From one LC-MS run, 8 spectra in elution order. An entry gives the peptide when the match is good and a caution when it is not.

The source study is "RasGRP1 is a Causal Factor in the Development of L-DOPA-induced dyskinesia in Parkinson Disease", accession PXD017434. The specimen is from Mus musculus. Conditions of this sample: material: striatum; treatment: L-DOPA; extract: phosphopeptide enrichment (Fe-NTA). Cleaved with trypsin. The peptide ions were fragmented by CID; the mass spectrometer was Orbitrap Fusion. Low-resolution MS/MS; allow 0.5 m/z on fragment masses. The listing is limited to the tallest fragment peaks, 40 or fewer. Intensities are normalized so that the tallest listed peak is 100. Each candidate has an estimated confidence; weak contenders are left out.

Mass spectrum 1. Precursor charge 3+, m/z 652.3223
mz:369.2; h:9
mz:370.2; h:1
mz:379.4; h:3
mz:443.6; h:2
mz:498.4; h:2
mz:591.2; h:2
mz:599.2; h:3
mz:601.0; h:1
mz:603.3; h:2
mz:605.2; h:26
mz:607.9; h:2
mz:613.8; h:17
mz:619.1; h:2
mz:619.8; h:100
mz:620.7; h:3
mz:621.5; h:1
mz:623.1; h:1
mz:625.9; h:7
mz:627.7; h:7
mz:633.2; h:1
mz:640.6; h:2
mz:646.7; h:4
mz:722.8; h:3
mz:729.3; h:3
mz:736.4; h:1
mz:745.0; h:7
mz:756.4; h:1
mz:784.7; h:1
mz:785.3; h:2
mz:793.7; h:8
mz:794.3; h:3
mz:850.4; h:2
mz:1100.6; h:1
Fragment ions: 369.2 (y3) | 498.4 (y4) | 756.4 (y6) | 1100.6 (y9) | 729.3 (b8²⁺) | 745.0 (b9-H3PO4²⁺) | 793.7 (b10-H3PO4²⁺) | 619.8 (p-H3PO4³⁺) | 646.7 (p-H2O³⁺) | 370.2 (y3 13C)
Candidate: (tmt)-K(tmt)TS(ph)QSEEEEPPR
Chance of being right: 0.70
Other contenders: (tmt)-K(tmt)T(ph)SQSEEEEPPR, 0.15; (tmt)-K(tmt)TSQS(ph)EEEEPPR, 0.10
The doubt is over which residue is modified.
Protein: [F-actin]-monooxygenase MICAL3 (Mical3, Q8CJ19)
Observed mass: 1953.945 Da

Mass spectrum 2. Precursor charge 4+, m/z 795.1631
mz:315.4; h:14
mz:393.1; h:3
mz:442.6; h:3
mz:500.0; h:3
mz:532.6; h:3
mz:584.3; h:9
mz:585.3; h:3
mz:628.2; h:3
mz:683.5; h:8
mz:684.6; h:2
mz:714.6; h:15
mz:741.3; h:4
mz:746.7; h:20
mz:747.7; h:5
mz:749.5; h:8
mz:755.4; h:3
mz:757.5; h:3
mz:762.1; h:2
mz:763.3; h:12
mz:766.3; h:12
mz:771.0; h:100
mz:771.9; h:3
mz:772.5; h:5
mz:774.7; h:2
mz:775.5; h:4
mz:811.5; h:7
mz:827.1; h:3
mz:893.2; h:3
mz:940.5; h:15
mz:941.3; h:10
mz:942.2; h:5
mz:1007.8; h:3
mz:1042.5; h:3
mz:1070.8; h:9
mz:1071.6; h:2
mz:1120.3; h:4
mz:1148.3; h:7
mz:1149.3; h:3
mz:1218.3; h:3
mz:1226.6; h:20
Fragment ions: 315.4 (y3²⁺) | 714.6 (y14³⁺) | 746.7 (y15³⁺) | 584.3 (b4) | 683.5 (b5) | 811.5 (b6) | 940.5 (b7) | 1148.3 (b17²⁺) | 749.5 (y9-H3PO4²⁺) | 893.2 (y12-H3PO4²⁺) | 1226.6 (b19-H3PO4²⁺) | 1070.8 (y15-H3PO4²⁺ or y14²⁺) | 771.0 (p-H3PO4⁴⁺) | 585.3 (b4 13C) | 684.6 (b5 13C) | 941.3 (b7 13C)
Candidate: (tmt)-GSPIVQEPEEASEPK(tmt)EESS(ph)PRK(tmt)
Chance of being right: 0.80
Other contenders: (tmt)-GSPIVQEPEEASEPK(tmt)EES(ph)SPRK(tmt), 0.10
The doubt is over which residue is modified.
Protein: Ankyrin-2 (Ank2, Q8C8R3)
Observed mass: 3176.623 Da

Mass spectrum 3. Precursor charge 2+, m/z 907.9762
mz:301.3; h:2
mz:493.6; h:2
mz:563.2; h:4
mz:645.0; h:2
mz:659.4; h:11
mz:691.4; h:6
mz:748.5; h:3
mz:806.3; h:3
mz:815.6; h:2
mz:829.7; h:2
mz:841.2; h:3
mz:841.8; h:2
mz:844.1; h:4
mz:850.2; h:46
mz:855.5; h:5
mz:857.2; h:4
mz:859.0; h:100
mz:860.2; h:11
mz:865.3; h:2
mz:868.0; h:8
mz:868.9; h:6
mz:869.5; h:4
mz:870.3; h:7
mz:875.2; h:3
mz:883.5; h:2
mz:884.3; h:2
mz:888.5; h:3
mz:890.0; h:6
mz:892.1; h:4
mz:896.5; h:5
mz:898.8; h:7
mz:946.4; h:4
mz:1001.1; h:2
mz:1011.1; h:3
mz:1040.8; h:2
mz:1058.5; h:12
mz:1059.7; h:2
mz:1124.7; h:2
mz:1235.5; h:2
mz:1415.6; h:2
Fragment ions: 659.4 (y4) | 1415.6 (y11) | 301.3 (b1) | 691.4 (b4) | 748.5 (b5) | 855.5 (b12²⁺) | 815.6 (y6-H3PO4) | 896.5 (y6-NH3) | 884.3 (b7-H2O) | 1058.5 (b9-H3PO4) | 859.0 (p-H3PO4²⁺) | 1059.7 (b9-H3PO4 13C)
Candidate: (tmt)-AVYQGPGSS(ph)PVK(tmt)S
Chance of being right: 0.80
Other contenders: (tmt)-AVYQGPGS(ph)SPVK(tmt)S, 0.20
The doubt is over which residue is modified.
Protein: Catechol O-methyltransferase (Comt, O88587)
Observed mass: 1813.938 Da

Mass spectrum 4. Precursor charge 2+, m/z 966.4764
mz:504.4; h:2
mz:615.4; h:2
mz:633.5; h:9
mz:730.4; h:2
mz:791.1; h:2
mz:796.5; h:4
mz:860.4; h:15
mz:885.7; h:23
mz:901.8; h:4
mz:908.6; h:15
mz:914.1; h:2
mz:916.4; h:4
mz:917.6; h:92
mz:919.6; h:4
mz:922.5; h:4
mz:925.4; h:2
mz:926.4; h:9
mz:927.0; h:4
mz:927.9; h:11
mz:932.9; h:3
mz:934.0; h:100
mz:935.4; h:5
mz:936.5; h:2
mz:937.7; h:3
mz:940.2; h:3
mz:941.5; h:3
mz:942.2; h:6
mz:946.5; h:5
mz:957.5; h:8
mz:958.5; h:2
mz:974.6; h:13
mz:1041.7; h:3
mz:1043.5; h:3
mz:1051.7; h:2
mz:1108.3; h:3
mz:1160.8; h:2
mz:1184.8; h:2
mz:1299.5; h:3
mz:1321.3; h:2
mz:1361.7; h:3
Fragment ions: 504.4 (y2) | 633.5 (y3) | 974.6 (y6) | 1299.5 (b9) | 615.4 (y3-H2O) | 730.4 (y4-H2O) | 1043.5 (y7-H3PO4) | 860.4 (b6-H3PO4 or y5-NH3) | 917.6 (p-H3PO4²⁺)
Candidate: (tmt)-TVTM(ox)IS(ph)PEDEQK(tmt)
Chance of being right: 0.80
Other contenders: -
Observed mass: 1930.938 Da

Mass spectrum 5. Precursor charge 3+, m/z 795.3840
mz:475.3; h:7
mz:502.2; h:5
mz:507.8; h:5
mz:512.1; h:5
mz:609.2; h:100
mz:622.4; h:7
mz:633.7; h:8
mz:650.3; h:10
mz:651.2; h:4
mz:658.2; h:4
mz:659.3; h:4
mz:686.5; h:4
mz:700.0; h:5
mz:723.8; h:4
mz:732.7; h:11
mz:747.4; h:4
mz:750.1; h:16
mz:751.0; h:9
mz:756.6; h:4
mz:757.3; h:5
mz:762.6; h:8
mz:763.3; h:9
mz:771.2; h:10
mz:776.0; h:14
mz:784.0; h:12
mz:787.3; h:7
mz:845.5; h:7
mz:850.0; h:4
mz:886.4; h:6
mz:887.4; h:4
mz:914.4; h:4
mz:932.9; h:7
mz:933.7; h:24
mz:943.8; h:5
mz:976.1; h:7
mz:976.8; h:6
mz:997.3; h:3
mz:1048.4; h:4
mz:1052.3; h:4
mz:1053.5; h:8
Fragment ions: 609.2 (y9²⁺) | 750.1 (y11²⁺) | 976.8 (y16²⁺) | 787.3 (b8) | 886.4 (b9) | 633.7 (b12²⁺) | 650.3 (y10-H3PO4²⁺) | 502.2 (b5-H2O)
Candidate: (ac)-SSDTSPAVVTT(ph)PPPPSMPHK(tmt)
Chance of being right: 0.60
Other contenders: (ac)-SSDTSPAVVT(ph)TPPPPSMPHK(tmt), 0.25
The doubt is over which residue is modified.
Protein: Gamma-adducin (Add3, Q9QYB5)
Observed mass: 2383.130 Da

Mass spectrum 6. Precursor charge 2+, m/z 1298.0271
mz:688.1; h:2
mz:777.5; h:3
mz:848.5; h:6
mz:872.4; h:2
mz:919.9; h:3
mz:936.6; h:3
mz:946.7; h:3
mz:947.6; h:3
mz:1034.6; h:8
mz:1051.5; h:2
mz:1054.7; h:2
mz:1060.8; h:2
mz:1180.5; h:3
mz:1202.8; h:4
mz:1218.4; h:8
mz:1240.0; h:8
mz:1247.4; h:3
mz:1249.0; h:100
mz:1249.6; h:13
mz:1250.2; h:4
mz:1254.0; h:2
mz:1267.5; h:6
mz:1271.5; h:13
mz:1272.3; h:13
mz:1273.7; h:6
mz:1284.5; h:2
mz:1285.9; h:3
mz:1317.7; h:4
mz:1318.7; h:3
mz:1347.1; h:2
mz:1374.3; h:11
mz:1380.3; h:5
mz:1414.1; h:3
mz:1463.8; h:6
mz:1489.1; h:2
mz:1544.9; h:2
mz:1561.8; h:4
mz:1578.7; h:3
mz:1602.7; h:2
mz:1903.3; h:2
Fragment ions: 1051.5 (y9) | 1180.5 (y10) | 777.5 (b5) | 848.5 (b6) | 1034.6 (b8) | 1544.9 (b12) | 1463.8 (y13-H3PO4) | 1578.7 (y14-H3PO4) | 1202.8 (b10-H3PO4) | 1317.7 (b11-H3PO4) | 1561.8 (b13-H3PO4) | 1249.0 (p-H3PO4²⁺) | 1318.7 (b11-H3PO4 13C)
Candidate: (tmt)-FLESAAADVS(ph)DEDEDEDTDGR
Chance of being right: 0.99
Other contenders: -
Formula: C99[13C]4H157N25[15N]O50P
Protein: Striatin (Strn, O55106)
Observed mass: 2594.040 Da

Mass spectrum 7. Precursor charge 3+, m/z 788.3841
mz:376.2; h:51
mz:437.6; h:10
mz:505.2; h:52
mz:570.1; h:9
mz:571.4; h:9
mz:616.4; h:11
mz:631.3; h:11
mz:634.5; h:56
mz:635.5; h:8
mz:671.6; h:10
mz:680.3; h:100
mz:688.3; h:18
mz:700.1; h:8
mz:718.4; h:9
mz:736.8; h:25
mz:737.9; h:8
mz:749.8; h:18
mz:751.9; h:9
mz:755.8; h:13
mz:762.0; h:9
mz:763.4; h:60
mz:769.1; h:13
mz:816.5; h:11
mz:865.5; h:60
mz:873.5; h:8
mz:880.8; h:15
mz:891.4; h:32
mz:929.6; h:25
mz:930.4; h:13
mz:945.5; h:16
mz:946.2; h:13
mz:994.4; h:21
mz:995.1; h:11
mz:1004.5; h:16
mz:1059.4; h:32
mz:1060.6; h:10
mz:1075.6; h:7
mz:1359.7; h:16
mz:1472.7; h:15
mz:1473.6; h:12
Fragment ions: 376.2 (y1) | 505.2 (y2) | 634.5 (y3) | 763.4 (y4) | 891.4 (y5) | 1004.5 (y6) | 1075.6 (y7) | 1059.4 (b7) | 1359.7 (b10) | 680.3 (b10²⁺) | 1472.7 (b11) | 736.8 (b11²⁺) | 865.5 (b13²⁺) | 994.4 (b15²⁺) | 616.4 (y3-H2O) | 873.5 (y5-H2O) | 631.3 (b10-H3PO4²⁺) | 688.3 (b11-H3PO4²⁺) | 751.9 (b12-H3PO4²⁺) | 816.5 (b13-H3PO4²⁺) | 880.8 (b14-H3PO4²⁺) | 945.5 (b15-H3PO4²⁺) | 755.8 (p-H3PO4³⁺) | 635.5 (y3 13C) | 1473.6 (b11 13C)
Candidate: (tmt)-SYSS(ph)PDITQALQEEEK(tmt)
Chance of being right: 0.70
Other contenders: (tmt)-SYS(ph)SPDITQALQEEEK(tmt), 0.20; (tmt)-S(ph)YSSPDITQALQEEEK(tmt), 0.05
The doubt is over which residue is modified.
Protein: Ubiquitin carboxyl-terminal hydrolase 8 (Usp8, Q80U87)
Observed mass: 2362.130 Da

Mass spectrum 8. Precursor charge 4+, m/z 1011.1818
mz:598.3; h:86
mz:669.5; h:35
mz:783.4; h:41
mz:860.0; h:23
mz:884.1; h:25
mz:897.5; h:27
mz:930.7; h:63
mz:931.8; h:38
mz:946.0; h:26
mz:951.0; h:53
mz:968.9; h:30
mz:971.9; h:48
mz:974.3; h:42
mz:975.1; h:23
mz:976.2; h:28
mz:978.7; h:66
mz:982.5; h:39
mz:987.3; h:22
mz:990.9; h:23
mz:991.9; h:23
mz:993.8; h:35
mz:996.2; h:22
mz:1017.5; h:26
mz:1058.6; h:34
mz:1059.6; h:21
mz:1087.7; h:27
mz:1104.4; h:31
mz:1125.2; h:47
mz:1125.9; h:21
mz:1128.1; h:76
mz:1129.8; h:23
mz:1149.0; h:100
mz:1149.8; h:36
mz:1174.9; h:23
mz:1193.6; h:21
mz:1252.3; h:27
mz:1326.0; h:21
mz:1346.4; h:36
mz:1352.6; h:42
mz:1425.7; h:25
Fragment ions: 598.3 (y5) | 669.5 (y6) | 783.4 (y7) | 930.7 (y8) | 1058.6 (y10) | 1129.8 (y11) | 976.2 (b7) | 1128.1 (b17²⁺) | 931.8 (y8 13C) | 1059.6 (y10 13C)
Candidate: (tmt)-GVNFAEEPM(ox)RS(ph)DS(ph)ENGEEEEAAEAGAFNAPVINR
Chance of being right: 0.90
Other contenders: -
Formula: C159[13C]4H252N45[15N]O68P2S
Protein: cAMP-dependent protein kinase type II-beta regulatory subunit (Prkar2b, P31324)
Observed mass: 4040.698 Da